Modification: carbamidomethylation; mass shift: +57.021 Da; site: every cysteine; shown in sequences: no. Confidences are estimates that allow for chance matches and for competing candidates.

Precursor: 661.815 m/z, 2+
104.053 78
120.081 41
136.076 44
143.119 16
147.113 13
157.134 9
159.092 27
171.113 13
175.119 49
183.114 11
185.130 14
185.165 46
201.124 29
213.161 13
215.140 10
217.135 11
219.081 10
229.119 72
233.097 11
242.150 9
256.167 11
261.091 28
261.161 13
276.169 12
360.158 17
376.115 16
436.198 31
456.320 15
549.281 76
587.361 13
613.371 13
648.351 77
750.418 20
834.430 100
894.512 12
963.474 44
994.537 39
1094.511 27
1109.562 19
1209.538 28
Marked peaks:
175.12 y1 +R
276.17 y2 +T
436.20 y3 +C
549.28 y4 +L
648.35 y5 +V
834.43 y6 +W
963.47 y7 +E
1094.51 y8 +M
1209.54 y9 +D
229.12 b2 +ID
360.16 b3 +M
201.12 a2
185.17 int. VL-CO
213.16 int. VL
233.10 int. ME-CO
261.09 int. ME
376.12 int. DME
104.05 imm M
159.09 imm W
Match: IDMEWVLCTR [confident, 99%]
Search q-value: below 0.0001
From protein: Transcriptional regulator, GntR family (Pden_2752, A1B5P2)
Organism: Paracoccus denitrificans
Precursor neutral mass: 1321.615 Da
Residues whose order the peaks leave open: none

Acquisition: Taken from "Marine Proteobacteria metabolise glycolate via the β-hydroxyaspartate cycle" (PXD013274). The analysed material came from Paracoccus denitrificans PD1222. The study asks how marine Proteobacteria assimilate glyoxylate derived from glycolate, and proposes the β-hydroxyaspartate cycle. The proteome of Paracoccus denitrificans grown on glycolate was compared with growth on succinate, with four replicate cultures per carbon source. Conditions of this sample: strain: PD1222; material: cells; time: mid-exponential phase; extract: SDS lysate, tryptic peptides (SP3). Enzyme: trypsin. The instrument used was Q Exactive.